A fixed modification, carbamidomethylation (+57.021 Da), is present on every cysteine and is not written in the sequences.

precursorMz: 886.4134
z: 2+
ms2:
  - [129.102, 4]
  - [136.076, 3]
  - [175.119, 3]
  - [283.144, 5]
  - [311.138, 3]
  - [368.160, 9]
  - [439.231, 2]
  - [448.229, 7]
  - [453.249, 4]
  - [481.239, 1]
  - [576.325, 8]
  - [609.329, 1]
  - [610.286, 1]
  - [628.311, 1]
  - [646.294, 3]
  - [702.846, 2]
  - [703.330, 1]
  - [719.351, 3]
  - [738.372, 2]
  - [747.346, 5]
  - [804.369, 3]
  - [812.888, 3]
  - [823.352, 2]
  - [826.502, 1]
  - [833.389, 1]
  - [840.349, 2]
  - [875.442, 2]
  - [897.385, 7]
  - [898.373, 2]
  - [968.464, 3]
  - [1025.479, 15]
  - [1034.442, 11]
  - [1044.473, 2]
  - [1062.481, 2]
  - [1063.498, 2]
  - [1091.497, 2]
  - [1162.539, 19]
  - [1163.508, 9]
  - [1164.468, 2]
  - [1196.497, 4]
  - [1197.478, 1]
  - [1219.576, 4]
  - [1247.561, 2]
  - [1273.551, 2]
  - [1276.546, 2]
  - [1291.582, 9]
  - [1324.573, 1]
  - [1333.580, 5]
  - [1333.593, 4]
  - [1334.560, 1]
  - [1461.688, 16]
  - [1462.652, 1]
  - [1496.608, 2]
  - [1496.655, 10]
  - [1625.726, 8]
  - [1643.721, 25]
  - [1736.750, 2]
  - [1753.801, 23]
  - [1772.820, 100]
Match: FYGIEHGGGYDSWRK
ID confidence: 0.99
PTMs: none
Monoisotopic mass: 1770.8114 Da
Intensity explained: 34%
Precursor neutral mass: 1770.812 Da
Residues the ladder does not order: G8-D11, S12-R14
Annotated peaks:
129.102  y1-H2O
136.076  imm. Y
283.144  a2
311.138  b2
368.160  b3
453.249  a4
481.239  b4
576.325  y4
610.286  b5
646.294  y11^2
719.351  a6
747.346  b6
804.369  b7
812.888  y14^2
968.464  y8
1025.479  y9
1162.539  y10
1196.497  b11
1291.582  y11
1461.688  y13
1625.726  b14

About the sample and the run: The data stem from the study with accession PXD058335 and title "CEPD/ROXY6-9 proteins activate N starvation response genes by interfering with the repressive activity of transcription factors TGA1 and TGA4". The specimen is from Arabidopsis thaliana. Recorded for this sample: strain: Col-0; material: root; treatment: biotin 150 µM, 1 h; extract: streptavidin pull-down of biotinylated proteins. The digestion used trypsin. Analysis was carried out on Q Exactive HF. Note that fragments of known charge are reported as if singly charged.